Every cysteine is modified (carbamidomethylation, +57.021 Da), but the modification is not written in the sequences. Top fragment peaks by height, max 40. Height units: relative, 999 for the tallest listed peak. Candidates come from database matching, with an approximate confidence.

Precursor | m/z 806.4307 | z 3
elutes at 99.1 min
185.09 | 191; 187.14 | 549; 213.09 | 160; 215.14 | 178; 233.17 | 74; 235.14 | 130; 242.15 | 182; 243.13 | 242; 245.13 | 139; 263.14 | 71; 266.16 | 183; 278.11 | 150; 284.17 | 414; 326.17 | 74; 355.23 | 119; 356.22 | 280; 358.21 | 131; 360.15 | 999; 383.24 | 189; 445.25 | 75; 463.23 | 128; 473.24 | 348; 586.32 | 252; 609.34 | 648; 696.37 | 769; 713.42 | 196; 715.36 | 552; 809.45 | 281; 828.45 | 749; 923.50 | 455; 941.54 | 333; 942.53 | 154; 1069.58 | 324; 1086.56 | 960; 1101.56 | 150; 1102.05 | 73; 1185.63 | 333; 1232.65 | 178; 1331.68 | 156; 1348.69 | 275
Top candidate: DPFILEILQYVYNISPEVHK (0.95)
PTMs: none; Elemental formula: C115H173N25O32; Share of listed intensity explained: 90%; Cleavages seen: 16 of 19; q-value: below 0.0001; From protein: V-type proton ATPase subunit G (Vha13, Q9XZH6); Location: 93-112
Peaks accounted for:
185.09,a2
213.09,b2
215.14,internal-LE-CO
235.14,internal-YV-CO
242.15,internal-LQ
243.13,internal-LE
245.13,internal-PF
263.14,internal-YV
266.16,y2-H2O
278.11,internal-YN
284.17,y2
326.17,internal-PEV
355.23,internal-ILQ
356.22,internal-ILE
358.21,internal-PFI
360.15,b3
383.24,y3
445.25,a4
463.23,internal-PEVH
473.24,b4
586.32,b5
609.34,y5
696.37,y6
713.42,internal-PFILEI
715.36,b6
809.45,y7
828.45,b7
923.50,y8
941.54,b8
1069.58,b9
1086.56,y9
1185.63,y10
1232.65,b10
1348.69,y11

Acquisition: Taxon: Drosophila melanogaster. Protein cleavage by trypsin. The instrument was Q Exactive HF, and the fragmentation method was HCD.